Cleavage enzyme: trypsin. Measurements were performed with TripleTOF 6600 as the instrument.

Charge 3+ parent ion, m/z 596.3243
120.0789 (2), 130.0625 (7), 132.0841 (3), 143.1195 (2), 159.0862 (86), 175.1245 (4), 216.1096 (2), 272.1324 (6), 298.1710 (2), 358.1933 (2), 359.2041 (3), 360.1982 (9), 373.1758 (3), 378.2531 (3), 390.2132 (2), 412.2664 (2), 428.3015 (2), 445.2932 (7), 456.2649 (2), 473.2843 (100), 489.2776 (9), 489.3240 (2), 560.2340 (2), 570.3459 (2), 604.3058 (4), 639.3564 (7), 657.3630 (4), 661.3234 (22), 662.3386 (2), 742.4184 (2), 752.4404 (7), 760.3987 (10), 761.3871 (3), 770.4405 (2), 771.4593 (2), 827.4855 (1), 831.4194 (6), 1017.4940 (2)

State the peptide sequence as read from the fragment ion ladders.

For the precursor at m/z 596.3243 in charge state 3+, the neutral mass is 1785.951 Da.

y series, reading in from the C-terminus, initial value water plus a proton (19.018):
y1 175.1245: +156.1067 = R
y3 390.2132: +215.0887 = a gap consistent with N + T, or Q + S
y4 489.2776: +99.0644 = V
y5 604.3058: +115.0282 = D
y6 661.3234: +57.0176 = G
y7 760.3987: +99.0753 = V
y8 831.4194: +71.0207 = A
y9 1017.4940: +186.0746 = W
Remaining mass between the last y ion and MH+: 769.46 = a gap (residues unknown)

The b-ion series, read from the N-terminus, with a start of 1.007 (one proton):
b2 360.1982: +359.1909 = a gap consistent with N + T, or Q + S, after taking off the terminal +144.10
b3 473.2843: +113.0861 = L/I
b4 570.3459: +97.0616 = P
b5 657.3630: +87.0171 = S
b6 770.4405: +113.0775 = L/I

Putting the steps together: [359.1909]LPSLWAVGDV[215.0887]R. This is not a full sequence. Mass does not tell L from I, so L stands for either.

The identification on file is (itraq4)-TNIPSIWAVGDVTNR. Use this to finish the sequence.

359.1909 Da is (itraq4)-TN, whose residues add up to 359.193.
215.0887 Da is TN, whose residues add up to 215.091.
Whole peptide: calculated 1785.950 Da, measured 1785.951.

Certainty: 0.99
What each peak is: 175.12 y1, 272.13 y2-NH3, 298.17 int. IPS, 360.20 b2, 373.18 y3-NH3, 390.21 y3, 445.29 a3, 456.26 b3-NH3, 473.28 b3, 489.28 y4, 570.35 b4, 604.31 y5, 639.36 b5-H2O, 657.36 b5, 661.32 y6, 752.44 b6-H2O, 760.40 y7, 770.44 b6, 831.42 y8, 1017.49 y9